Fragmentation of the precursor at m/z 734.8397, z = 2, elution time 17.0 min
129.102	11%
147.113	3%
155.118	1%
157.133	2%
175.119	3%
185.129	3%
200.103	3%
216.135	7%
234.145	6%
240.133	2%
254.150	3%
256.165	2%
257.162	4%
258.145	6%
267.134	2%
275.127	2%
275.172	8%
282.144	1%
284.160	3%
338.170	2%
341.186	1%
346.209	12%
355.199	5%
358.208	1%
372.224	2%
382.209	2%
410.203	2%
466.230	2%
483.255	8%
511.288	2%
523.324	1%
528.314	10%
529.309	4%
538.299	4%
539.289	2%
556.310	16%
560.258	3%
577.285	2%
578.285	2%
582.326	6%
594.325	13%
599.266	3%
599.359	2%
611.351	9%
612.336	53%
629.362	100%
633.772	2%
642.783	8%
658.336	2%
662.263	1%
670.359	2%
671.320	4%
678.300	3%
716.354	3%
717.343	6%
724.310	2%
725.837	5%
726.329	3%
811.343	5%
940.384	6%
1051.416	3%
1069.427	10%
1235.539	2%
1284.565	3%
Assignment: LASKEESSNSSDSK
Reliability: 99%
Modified residues: none
Calculated monoisotopic mass: 1467.6689 Da
Precursor mass error: -2.8 ppm
Intensity explained: 23%
Cleavages seen: 9 of 13
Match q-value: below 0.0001
From protein: Ribosome quality control complex subunit NEMF (NEMF, O60524)
Taxon: Homo sapiens
Precursor neutral mass: 1467.665 Da
What each peak is: y1-H2O = 129.102; y1 = 147.113; a2 = 157.133; b2 = 185.129; y2-H2O = 216.135; y2 = 234.145; b3-H2O = 254.150; b5-H2O = 511.288; y11^2+ = 599.266; y12-H2O^2+ = 633.772; y12^2+ = 642.783; b6 = 658.336; y13^2+ = 678.300; y7 = 724.310; prec-H2O^2+ = 725.837; prec-NH3^2+ = 726.329; y8 = 811.343; y9 = 940.384; y10-H2O = 1051.416; y10 = 1069.427; b12 = 1235.539; y12 = 1284.565

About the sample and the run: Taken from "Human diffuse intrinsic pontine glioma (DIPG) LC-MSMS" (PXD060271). Biological source: Homo sapiens. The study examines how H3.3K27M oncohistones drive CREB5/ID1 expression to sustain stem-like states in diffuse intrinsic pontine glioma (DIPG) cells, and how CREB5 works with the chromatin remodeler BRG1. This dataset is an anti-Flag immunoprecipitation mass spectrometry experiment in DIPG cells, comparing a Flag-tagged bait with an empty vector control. Sample details: material: cells; extract: anti-Flag immunoprecipitation. Digestion protease: trypsin. Instrument: Q Exactive HF; fragmentation: HCD.